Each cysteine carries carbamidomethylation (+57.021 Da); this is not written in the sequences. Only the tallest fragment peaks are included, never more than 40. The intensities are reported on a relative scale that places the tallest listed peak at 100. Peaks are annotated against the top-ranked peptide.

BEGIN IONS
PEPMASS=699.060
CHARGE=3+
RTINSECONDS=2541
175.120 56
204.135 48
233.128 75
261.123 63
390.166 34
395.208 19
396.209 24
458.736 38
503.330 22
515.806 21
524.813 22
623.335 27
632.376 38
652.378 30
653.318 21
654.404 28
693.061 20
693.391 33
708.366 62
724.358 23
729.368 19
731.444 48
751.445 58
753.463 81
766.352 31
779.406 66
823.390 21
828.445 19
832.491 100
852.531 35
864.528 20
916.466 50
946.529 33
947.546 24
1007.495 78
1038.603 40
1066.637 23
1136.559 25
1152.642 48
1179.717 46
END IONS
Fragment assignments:
mz,ion
204.135,y2 +GK
708.366,y7
779.406,y8 +A
916.466,y9 +H
458.736,y9^2
652.378,b6
751.445,b7 +V
864.528,b8 +L
1066.637,b10 +TT
1179.717,b11 +L
946.529,b18^2
524.813,b10-H2O^2
693.061,precursor-H2O^3
693.391,precursor-NH3^3
Candidates, best first:
* RPAVEVVLTTLHAGGKFDGK (strong, 90%)
Mods: none
Molecular formula: C94H155N27O27
Calculated mass: 2094.1586 Da
Matched intensity: 35%
From protein: DNA gyrase subunit B (gyrB, Q0RUP2)
Protein's organism: Frankia alni
Likely co-fragmented peptide: LIRDGVVVADNLTVESLKR, charge 3, m/z 699.74; its peaks: y1 175.120, y4 503.330, y5 632.376, y6 731.444, b7 753.463, y7 832.491, b8 852.531, b11 1152.642

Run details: Sampled organism(s): Frankia alni ACN14a. The sample: strain: ACN14a. The sample was digested using trypsin. Instrument for these spectra: Q Exactive.